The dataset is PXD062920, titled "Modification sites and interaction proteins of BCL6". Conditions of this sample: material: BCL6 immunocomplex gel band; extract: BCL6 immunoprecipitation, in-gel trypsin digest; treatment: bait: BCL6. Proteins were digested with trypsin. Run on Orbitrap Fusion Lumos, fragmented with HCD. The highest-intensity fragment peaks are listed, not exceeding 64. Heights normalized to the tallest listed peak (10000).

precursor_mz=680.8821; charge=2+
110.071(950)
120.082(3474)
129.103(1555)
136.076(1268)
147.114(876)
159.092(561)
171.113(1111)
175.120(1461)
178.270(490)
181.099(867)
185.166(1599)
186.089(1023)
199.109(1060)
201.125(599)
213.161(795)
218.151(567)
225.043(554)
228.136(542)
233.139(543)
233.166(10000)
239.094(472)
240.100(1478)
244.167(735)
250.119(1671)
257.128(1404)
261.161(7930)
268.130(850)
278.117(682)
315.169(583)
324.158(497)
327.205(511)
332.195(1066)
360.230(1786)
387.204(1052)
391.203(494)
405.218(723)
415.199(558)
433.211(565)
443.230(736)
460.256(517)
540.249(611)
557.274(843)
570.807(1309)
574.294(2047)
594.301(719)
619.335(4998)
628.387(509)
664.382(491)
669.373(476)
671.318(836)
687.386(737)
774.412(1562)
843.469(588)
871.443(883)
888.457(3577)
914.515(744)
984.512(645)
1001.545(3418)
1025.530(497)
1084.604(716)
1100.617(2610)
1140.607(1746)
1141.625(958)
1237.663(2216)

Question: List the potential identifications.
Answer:
  FIVLNSLNQNAK	confident, 99%

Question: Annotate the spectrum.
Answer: 120.082 is F immonium; 129.103 is y1-H2O; 147.114 is y1; 185.166 is internal IV-CO; 186.089 is internal NA; 201.125 is y2-NH3; 213.161 is internal IV; 218.151 is y2; 228.136 is internal LN; 233.166 is a2; 261.161 is b2; 315.169 is y3-NH3; 327.205 is internal VLN; 332.195 is y3; 360.230 is b3; 443.230 is y4-NH3; 460.256 is y4; 557.274 is y5-NH3; 574.294 is y5; 687.386 is y6; 774.412 is y7; 871.443 is y8-NH3; 888.457 is y8; 984.512 is y9-NH3; 1001.545 is y9; 1100.617 is y10

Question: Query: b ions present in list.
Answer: b2 and b3.

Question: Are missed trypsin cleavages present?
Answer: No missed sites.